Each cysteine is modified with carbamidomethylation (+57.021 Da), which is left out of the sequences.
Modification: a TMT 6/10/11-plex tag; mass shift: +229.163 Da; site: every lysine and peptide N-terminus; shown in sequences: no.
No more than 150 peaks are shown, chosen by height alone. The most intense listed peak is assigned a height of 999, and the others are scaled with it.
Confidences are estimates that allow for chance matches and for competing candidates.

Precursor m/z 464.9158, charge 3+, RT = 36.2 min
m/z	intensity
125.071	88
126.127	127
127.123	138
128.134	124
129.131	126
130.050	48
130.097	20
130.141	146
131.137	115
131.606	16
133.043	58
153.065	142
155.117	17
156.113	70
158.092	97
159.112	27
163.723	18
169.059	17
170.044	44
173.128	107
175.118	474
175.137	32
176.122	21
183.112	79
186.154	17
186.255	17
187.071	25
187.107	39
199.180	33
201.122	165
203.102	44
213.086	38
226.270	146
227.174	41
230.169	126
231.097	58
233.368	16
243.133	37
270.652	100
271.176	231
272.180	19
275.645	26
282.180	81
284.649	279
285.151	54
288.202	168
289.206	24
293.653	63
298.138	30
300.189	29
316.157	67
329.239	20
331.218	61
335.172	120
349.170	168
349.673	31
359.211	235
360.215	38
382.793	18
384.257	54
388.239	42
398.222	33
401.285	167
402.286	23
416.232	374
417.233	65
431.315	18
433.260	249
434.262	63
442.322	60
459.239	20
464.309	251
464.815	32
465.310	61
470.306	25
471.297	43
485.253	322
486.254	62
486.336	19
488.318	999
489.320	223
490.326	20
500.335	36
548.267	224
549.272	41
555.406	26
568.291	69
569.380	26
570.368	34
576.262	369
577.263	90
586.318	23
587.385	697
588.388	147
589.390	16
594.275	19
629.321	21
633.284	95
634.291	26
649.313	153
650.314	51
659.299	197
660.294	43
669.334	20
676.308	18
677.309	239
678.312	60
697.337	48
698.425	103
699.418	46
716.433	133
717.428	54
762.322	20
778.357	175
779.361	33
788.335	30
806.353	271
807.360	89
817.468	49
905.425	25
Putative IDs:
1. EGCTEVSLLR (prob. 0.99)
PTMs: only the fixed ones
Elemental formula: C55[13C]4H102N15[15N]O20S
Error: -1.9 ppm
Matched intensity: 69%
Bond coverage: 9 of 9
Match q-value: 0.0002
Protein match: Heterogeneous nuclear ribonucleoprotein U-like protein 2 (HNRNPUL2, Q1KMD3)
Taxon: Homo sapiens
Order taken from the database: none
What each peak is:
175.118 y1 +R
288.202 y2 +L
401.285 y3 +L
488.318 y4 +S
587.385 y5 +V
716.433 y6 +E
817.468 y7 +T
359.211 b1 +E
416.232 b2 +G
576.262 b3 +C
677.309 b4 +T
806.353 b5 +E
905.425 b6 +V
158.092 y1-NH3
271.176 y2-NH3
384.257 y3-NH3
470.306 y4-H2O
569.380 y5-H2O
398.222 b2-H2O
659.299 b4-H2O
788.335 b5-H2O
331.218 a1
388.239 a2
548.267 a3
649.313 a4
778.357 a5
459.239 parent-NH3³⁺
159.112 int. VS-CO
173.128 int. SL-CO
183.112 int. SL-H2O
187.107 int. VS
199.180 int. LL-CO
201.122 int. SL
203.102 int. TE-CO
213.086 int. TE-H2O
227.174 int. LL
231.097 int. TE
282.180 int. VSL-H2O
300.189 int. VSL
133.043 immonium C(cam)
230.169 tag ion
126.127 reporter ion
127.123 reporter ion
128.134 reporter ion
129.131 reporter ion
130.141 reporter ion
131.137 reporter ion
176.122 y1 13C
272.180 y2-NH3 13C
289.206 y2 13C
360.215 b1 13C
402.286 y3 13C
417.233 b2 13C
489.320 y4 13C
490.326 y4 13C2
549.272 a3 13C
577.263 b3 13C
588.388 y5 13C
589.390 y5 13C2
650.314 a4 13C
678.312 b4 13C
779.361 a5 13C
807.360 b5 13C

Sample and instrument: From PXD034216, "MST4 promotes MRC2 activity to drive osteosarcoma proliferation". Taxonomy: Homo sapiens. Recorded for this sample: strain: SaOS-2; material: osteosarcoma cells; tmt mix: MST4 overexpression and empty vector control, three replicates each. The digestion used trypsin. Instrument: Orbitrap Fusion; fragmentation: HCD.